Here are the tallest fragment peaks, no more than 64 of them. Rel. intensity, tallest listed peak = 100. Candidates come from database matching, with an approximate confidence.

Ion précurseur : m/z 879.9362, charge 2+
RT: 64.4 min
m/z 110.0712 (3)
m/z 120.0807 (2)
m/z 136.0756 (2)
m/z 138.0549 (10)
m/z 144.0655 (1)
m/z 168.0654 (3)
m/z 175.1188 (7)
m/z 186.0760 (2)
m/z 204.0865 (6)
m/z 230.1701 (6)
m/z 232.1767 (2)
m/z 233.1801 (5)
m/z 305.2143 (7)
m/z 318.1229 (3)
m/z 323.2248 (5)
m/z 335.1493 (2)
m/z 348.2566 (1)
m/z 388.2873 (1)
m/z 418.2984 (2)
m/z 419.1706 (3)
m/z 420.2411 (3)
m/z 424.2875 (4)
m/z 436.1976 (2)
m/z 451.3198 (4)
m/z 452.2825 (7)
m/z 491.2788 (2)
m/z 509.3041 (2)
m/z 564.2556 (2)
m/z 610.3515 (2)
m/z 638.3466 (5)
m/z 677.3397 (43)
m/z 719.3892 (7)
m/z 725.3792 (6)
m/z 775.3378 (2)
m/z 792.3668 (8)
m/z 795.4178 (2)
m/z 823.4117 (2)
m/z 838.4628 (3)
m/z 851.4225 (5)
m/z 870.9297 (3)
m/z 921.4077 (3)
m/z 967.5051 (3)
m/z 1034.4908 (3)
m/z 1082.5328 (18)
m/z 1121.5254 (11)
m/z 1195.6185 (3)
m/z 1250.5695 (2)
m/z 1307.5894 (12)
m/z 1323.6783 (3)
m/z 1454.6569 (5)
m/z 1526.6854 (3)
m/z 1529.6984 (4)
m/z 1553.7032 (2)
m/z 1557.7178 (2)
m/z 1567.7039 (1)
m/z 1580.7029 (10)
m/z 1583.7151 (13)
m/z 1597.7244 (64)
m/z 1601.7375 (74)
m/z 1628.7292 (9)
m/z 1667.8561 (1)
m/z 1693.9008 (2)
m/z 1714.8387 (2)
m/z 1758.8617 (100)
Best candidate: (tmtpro)-FGESIEDLQTC(cam)R [99%]
Molecular formula: C68[13C]7H120N18[15N]2O26S | Theoretical neutral mass: 1757.8579 Da | Explained intensity: 50% | Organism: Rattus norvegicus
Interpreted peaks:
imm F	120.0807
y1+	175.1188
cleaved tag	305.2143
y2-NH3+	318.1229
y2+	335.1493
y3-NH3+	419.1706
a1+	424.2875
y3+	436.1976
b1+	452.2825
b2+	509.3041
y4+	564.2556
a3+	610.3515
b3+	638.3466
y5+	677.3397
b4+	725.3792
y6-NH3+	775.3378
y6+	792.3668
b5+	838.4628
precursor-H2O++	870.9297
y7+	921.4077
b6+	967.5051
y8+	1034.4908
b7+	1082.5328
y9+	1121.5254
b8+	1195.6185
y10+	1250.5695
y11+	1307.5894
b9+	1323.6783
precursor+	1758.8617

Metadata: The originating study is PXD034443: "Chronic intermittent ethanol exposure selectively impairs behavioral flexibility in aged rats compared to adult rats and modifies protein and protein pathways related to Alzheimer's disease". Sample organism: Rattus norvegicus. The sample: material: hippocampus; time: aged (70 weeks old at start); tmt mix: ethanol gavage and water gavage rats; fraction: 18. Enzyme: trypsin. Measurements were performed with Q Exactive HF as the instrument.